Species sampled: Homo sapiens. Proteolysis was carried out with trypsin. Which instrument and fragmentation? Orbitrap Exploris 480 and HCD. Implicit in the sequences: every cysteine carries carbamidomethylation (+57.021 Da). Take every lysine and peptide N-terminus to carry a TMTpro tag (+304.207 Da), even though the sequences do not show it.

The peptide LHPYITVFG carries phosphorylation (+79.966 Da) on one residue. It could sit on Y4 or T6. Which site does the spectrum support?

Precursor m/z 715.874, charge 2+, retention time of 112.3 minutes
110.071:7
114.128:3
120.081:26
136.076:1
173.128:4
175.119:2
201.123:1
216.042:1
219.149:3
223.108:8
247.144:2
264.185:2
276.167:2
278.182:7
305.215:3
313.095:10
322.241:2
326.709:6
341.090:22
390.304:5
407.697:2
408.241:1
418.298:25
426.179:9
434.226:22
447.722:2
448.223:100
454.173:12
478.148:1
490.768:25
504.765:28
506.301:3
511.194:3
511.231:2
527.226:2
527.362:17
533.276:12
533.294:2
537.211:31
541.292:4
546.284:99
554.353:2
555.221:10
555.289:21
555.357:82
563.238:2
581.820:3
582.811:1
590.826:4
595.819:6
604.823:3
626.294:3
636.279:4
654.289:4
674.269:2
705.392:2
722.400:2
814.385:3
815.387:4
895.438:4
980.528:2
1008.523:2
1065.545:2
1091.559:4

Position of the modification: Y4. Written out: LHPY(ph)ITVFG. ion(s): b4++ at 448.223, b5++ at 504.765 and b4+ at 895.438 | fits: Y4 | does not fit: T6.

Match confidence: 0.99
Matched peaks:
| m/z | ion |
|---|---|
| 223.11 | y2+ +FG |
| 418.30 | b1+ +L |
| 555.36 | b2+ +H |
| 895.44 | b4+ +PY(ph) |
| 448.22 | b4++ |
| 1008.52 | b5+ +I |
| 504.77 | b5++ |
| 555.29 | b6++ +T |
| 604.82 | b7++ +V |
| 1091.56 | b6-H2O+ |
| 546.28 | b6-H2O++ |
| 595.82 | b7-H2O++ |
| 390.30 | a1+ |
| 527.36 | a2+ |
| 980.53 | a5+ |
| 173.13 | internal TV-CO |
| 201.12 | internal TV |
| 219.15 | internal VF-CO |
| 247.14 | internal VF |
| 313.10 | internal PY(ph)-CO |
| 341.09 | internal PY(ph) |
| 454.17 | internal PY(ph)I |
| 478.15 | internal HPY(ph) |
| 555.22 | internal PY(ph)IT |
| 654.29 | internal PY(ph)ITV |
| 110.07 | imm H |
| 120.08 | imm F |
| 136.08 | imm Y |
| 216.04 | imm Y(ph) |
| 305.22 | whole tag |